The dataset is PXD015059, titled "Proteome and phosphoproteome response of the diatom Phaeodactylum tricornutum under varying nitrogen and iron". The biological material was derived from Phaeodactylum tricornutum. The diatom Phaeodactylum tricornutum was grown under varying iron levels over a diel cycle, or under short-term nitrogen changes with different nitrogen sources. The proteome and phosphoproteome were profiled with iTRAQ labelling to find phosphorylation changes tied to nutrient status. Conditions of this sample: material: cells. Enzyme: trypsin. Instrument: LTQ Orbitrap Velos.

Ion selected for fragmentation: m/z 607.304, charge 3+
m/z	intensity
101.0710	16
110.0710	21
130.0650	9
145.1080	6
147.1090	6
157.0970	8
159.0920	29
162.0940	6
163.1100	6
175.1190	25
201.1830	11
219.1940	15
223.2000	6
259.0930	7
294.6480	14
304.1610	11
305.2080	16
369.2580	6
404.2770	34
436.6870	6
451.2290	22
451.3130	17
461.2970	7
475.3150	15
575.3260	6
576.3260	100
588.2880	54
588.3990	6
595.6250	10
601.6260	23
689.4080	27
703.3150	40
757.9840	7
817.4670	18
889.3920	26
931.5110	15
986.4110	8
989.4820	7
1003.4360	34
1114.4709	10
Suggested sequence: [iTRAQ8plex]-VGDLQNWDHFER, 99%
Modifications: an iTRAQ 8-plex tag on the N-terminus
Formula: C74[13C]7H118N23[15N]O24
Explained intensity: 76%
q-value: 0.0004
Measured neutral mass: 1818.890 Da
Residues the ladder does not order: none
Ions assigned: 175.12 -> y1; 304.16 -> y2; 451.23 -> y3; 588.29 -> y4; 294.65 -> y4 2+; 703.32 -> y5; 889.39 -> y6; 1003.44 -> y7; 404.28 -> b1; 461.30 -> b2; 576.33 -> b3; 689.41 -> b4; 817.47 -> b5; 931.51 -> b6; 436.69 -> y6-NH3 2+; 986.41 -> y7-NH3; 1114.47 -> y8-NH3; 601.63 -> prec-NH3 3+; 101.07 -> imm Q; 110.07 -> imm H; 159.09 -> imm W